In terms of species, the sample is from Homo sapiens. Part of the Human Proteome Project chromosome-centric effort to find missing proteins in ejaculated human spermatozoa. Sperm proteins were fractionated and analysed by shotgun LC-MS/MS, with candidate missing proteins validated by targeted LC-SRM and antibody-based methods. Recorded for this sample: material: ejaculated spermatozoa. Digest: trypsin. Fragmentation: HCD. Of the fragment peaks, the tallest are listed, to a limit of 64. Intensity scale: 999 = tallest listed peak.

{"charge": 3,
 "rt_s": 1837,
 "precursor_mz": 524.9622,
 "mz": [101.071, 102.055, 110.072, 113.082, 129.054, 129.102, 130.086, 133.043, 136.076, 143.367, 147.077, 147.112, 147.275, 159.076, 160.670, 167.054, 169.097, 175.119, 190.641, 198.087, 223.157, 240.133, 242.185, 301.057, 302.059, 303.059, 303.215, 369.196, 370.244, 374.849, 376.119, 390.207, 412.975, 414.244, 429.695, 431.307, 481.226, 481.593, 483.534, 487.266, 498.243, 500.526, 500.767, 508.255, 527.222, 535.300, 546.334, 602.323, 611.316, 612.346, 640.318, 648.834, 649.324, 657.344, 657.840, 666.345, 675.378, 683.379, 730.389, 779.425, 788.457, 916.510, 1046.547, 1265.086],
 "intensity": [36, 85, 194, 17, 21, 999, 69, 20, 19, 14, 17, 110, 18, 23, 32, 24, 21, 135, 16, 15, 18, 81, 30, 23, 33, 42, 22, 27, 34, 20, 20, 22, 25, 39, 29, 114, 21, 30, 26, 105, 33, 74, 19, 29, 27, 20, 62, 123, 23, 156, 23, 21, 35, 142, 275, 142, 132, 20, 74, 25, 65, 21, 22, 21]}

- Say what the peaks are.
  657.840 (y11-NH3++) | 666.345 (y11++) | 657.344 (b6) | 175.119 (y1) | 675.378 (y5) | 602.323 (y10++) | 431.307 (y3) | 487.266 (y12+++) | 102.055 (E immonium) | 730.389 (y12++) | 788.457 (y6) | 546.334 (y4) | 101.071 (Q immonium) | 370.244 (b3) | 242.185 (b2) | 640.318 (b6-NH3) | 303.215 (y2) | 916.510 (y7) | 113.082 (b2-NH3++)

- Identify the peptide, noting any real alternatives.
  IKQSAEQLEDKKR - 99%